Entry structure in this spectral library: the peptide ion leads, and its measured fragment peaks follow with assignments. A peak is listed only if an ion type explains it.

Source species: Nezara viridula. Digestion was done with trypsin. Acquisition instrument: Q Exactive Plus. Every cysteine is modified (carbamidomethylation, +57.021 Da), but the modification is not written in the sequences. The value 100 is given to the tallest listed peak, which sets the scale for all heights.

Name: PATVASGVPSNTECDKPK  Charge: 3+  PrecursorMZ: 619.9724
[1175.5428,100] y10
[1078.4884,12] y9
[776.3635,12] y6
[745.3495,10] y14++
[709.8298,11] y13++
[588.2719,94] y10++
[579.7584,10] y10-NH3++
[579.2722,13] y10-H2O++
[566.2895,14] b7-H2O
[539.7429,14] y9++
[372.2592,11] y3
[270.1446,12] b3
[252.1341,12] b3-H2O
[244.1652,9] y2
[169.0967,39] b2
[141.1018,39] a2
[129.1022,15] y1-H2O
Conf.: 99%

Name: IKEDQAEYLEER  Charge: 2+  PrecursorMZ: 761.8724
[1281.5568,100] y10
[1263.5402,11] y10-H2O
[1219.5688,2] b10
[1152.5146,47] y9
[1090.5353,5] b9
[1037.4856,28] y8
[1020.4644,6] y8-NH3
[909.4268,35] y7
[838.3932,22] y6
[814.3947,2] b7
[753.3623,14] precursor-NH3++
[752.8666,7] precursor-H2O++
[709.3508,22] y5
[705.3290,78] y11++
[696.8190,6] y11-NH3++
[685.3486,3] b6
[614.3149,2] b5
[546.2840,9] y4
[486.2574,9] b4
[433.2016,12] y3
[373.1735,3] internal KED
[373.1321,2] internal EDQ
[371.2274,16] b3
[353.2177,2] b3-H2O
[304.1612,28] y2
[242.1860,26] b2
[225.1608,2] b2-NH3
[175.1187,23] y1
[158.0934,2] y1-NH3
Conf.: 99%

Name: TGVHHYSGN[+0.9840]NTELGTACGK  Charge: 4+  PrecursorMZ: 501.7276
[1068.4506,12] b10
[954.4114,5] b9
[839.3754,5] b8
[782.3534,12] b7
[706.3522,38] y7
[695.3254,6] b6
[688.3424,21] y7-H2O
[649.7775,19] b12++
[640.7664,12] b12-H2O++
[593.2707,100] y6
[585.2526,36] b11++
[576.2476,59] y6-NH3
[575.2589,32] y6-H2O
[536.2491,18] y5
[534.7288,56] b10++
[532.2601,6] b5
[526.2170,12] b10-NH3++
[525.7238,6] b10-H2O++
[477.7069,25] b9++
[435.2026,26] y4
[395.2030,6] b4
[364.1636,30] y3
[288.1324,6] y6-H2O++
[204.1338,16] y2
[159.0761,12] b2
[147.1121,12] y1
Conf.: 95%